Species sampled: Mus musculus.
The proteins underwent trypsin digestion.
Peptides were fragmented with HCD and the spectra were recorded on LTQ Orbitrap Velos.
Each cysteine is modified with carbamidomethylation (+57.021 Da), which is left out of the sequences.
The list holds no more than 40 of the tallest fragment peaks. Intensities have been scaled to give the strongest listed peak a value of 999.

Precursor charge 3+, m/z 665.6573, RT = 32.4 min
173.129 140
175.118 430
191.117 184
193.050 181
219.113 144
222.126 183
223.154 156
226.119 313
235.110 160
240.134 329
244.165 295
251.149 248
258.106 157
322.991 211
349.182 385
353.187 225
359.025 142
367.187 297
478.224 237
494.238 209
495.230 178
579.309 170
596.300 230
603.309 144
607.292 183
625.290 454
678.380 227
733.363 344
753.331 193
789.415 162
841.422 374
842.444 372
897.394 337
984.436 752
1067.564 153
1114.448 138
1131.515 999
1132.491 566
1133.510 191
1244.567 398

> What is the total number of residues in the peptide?
18 residues long.

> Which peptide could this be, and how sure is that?
EKADAVHLFSGSQFESSR
Conf.: very strong
Other candidates: none found

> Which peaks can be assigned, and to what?
- y1, 175.12
- y3, 349.18
- y4, 478.22
- y5, 625.29
- y8, 897.39
- y9, 984.44
- y10, 1131.52
- y11, 1244.57
- y5-H2O, 607.29
- b2-H2O, 240.13
- b6-H2O, 596.30
- b7-H2O, 733.36
- b7-H2O²⁺, 367.19
- internal HL-CO, 223.15
- internal FS, 235.11
- internal HL, 251.15
- internal ADA, 258.11

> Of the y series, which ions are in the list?
y1, y3, y4, y5, y8, y9, y10 and y11.

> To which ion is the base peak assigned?
The peak at m/z 1131.515 is the ion y10, which here means the last 10 residues (FSGSQFESSR), charge 1+.

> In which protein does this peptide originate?
Disintegrin and metalloproteinase domain-containing protein 22 (Adam22, Q9R1V6), residues 320 to 337.

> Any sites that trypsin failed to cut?
Total missed: 1 (after K2).